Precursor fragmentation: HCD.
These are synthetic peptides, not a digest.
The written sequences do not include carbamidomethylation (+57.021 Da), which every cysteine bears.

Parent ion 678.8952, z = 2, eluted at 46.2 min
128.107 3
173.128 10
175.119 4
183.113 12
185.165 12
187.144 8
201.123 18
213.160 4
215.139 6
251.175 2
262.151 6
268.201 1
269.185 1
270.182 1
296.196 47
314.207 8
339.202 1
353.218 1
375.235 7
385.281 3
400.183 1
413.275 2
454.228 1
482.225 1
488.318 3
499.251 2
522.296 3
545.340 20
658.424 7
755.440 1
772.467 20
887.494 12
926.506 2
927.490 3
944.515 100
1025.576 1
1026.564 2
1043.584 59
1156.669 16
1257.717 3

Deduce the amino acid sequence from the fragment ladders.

Neutral mass 1355.776 Da (precursor m/z 678.8952, 2+).

y series read C-terminus first; origin at water plus a proton (19.018):
y1 175.119: +156.101 = R
y2 262.151: +87.032 = S
y3 375.235: +113.084 = L/I
y4 488.318: +113.083 = L/I
y5 545.340: +57.022 = G
y6 658.424: +113.084 = L/I
y7 772.467: +114.043 = N
y8 887.494: +115.027 = D
y9 944.515: +57.021 = G
y10 1043.584: +99.069 = V
y11 1156.669: +113.085 = L/I
y12 1257.717: +101.048 = T
Remaining mass between the last y ion and MH+: 99.07 = V

b series, N-terminal end first, starting from the mass of a proton (1.007):
b2 201.123: +200.116 = possibly L/I + S, or T + V (order not shown)
b3 314.207: +113.084 = L/I
b4 413.275: +99.068 = V

Peptide matched to the spectrum: VTIVGDNLGLLSR, computed mass 1355.777 Da. Note that the steps do not separate L from I.

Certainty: 99%
Assigned peaks:
944.515 y9+
1043.584 y10+
296.196 b3-H2O+
772.467 y7+
545.340 y5+
201.123 b2+
1156.669 y11+
185.165 int. IV-CO
887.494 y8+
183.113 b2-H2O+
173.128 a2+
314.207 b3+
187.144 int. TI-CO
658.424 y6+
375.235 y3+
262.151 y2+
215.139 int. TI
213.160 int. IV
175.119 y1+
522.296 y10++
385.281 a4+
927.490 y9-NH3+
488.318 y4+
1257.717 y12+
1026.564 y10-NH3+
413.275 b4+
926.506 y9-H2O+
400.183 int. GDNL
1025.576 y10-H2O+
755.440 y7-NH3+
270.182 int. IVG